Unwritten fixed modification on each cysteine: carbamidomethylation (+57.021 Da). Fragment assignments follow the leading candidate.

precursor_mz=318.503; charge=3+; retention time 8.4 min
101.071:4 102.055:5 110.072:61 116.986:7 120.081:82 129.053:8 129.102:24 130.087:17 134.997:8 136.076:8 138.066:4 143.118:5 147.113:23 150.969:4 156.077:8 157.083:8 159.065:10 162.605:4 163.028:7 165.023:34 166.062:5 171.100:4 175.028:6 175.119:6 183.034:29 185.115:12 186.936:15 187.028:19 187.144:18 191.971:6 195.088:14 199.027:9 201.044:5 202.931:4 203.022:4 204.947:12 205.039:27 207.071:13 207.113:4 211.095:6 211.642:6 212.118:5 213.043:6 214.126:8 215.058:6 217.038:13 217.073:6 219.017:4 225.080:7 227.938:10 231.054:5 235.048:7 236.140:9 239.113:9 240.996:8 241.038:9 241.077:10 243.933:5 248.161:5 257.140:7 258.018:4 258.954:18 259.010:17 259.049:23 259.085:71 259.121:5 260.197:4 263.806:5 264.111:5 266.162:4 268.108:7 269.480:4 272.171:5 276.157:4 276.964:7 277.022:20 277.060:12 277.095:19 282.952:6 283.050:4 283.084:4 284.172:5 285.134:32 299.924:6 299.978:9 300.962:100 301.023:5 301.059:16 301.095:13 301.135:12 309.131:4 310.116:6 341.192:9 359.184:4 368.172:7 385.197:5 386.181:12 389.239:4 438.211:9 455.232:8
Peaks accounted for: immonium H at 110.072 | immonium F at 120.081 | y(1)-H2O at 129.102 | y(1)-NH3 at 130.087 | y(1) at 147.113 | y(3) 2+ at 171.100 | a(2) at 257.140 | y(2)-H2O at 266.162 | y(7) 3+ at 269.480 | y(2) at 284.172 | b(2) at 285.134 | int. NGH at 309.131 | y(3) at 341.192 | b(3)-H2O at 368.172 | b(3) at 386.181 | y(4)-NH3 at 438.211 | y(4) at 455.232
Ranked matches:
1) FHTINGHK | near certain
Modifications: none | Backbone bonds with an ion: 7 of 7

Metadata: Species: Salmo salar. Naive Atlantic salmon were challenged with the amoeba Paramoeba perurans, the cause of amoebic gill disease, and gill and serum were sampled from unchallenged controls and at 2, 3, 4, 7, 9, 11 and 14 days post-inoculation (four fish per timepoint). Label-free proteomics compared each timepoint with naive controls to characterise the early host immune response. This deposit holds serum runs only. Sample conditions: material: blood serum. The peptides result from digestion with trypsin. The instrument in this experiment was Q Exactive; ions were fragmented by HCD.